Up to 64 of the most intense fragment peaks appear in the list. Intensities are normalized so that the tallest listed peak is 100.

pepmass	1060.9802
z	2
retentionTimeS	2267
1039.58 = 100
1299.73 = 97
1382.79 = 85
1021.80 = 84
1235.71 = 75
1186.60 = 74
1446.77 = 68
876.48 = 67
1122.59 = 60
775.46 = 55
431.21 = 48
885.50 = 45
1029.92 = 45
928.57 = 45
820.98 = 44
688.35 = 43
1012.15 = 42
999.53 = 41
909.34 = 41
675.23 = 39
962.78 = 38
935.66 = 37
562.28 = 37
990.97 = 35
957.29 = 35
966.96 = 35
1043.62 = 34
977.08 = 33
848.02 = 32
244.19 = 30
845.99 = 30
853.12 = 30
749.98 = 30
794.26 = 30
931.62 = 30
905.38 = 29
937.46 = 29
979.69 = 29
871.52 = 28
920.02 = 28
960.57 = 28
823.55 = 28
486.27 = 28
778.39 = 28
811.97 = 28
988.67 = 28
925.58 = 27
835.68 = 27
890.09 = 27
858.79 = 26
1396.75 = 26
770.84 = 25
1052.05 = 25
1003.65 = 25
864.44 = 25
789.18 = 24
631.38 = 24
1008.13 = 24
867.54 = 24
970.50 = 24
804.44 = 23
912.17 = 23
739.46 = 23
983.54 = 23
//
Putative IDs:
1. DAEDMLFLM[Oxidation]YTSGTTGQPK, firm, 99%
Modified residues: oxidation on M9; Formula: C91H141N21O33S2; Residues the ladder does not order: A2-D4, T14-Q17, P18-K19
Explained peaks: 244.19: y(2) | 631.38: y(6) | 688.35: y(7) | 775.46: y(8) | 876.48: y(9) | 1039.58: y(10) | 1186.60: y(11) | 1299.73: y(12) | 1446.77: y(13) | 845.99: y(15)^2 | 1003.65: y(18)^2 | 431.21: b(4) | 562.28: b(5) | 675.23: b(6) | 804.44: b(7)-H2O | 1052.05: precursor-H2O^2

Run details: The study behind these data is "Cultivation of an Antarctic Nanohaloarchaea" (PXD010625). Cell pellet bead-beaten in RIPA buffer; proteins separated on 3-8% Tris-acetate gel, silver-stained, sliced by size range, reduced, alkylated, trypsin-digested in gel; nanoLC-MS/MS on Orbitrap Fusion Lumos. Conditions of this sample: run type: fraction series; organism: Candidatus Nanohaloarchaeum antarcticus with Halorubrum lacusprofundi (enrichment co-culture); material: cells (whole cell protein extract); extract: SDS-PAGE gel slice, in-gel trypsin digest; fraction: gel slice 95-175 kDa. Cleavage enzyme: trypsin. Instrument = Orbitrap Fusion Lumos. The fragment scans are low resolution (about ±0.5 m/z).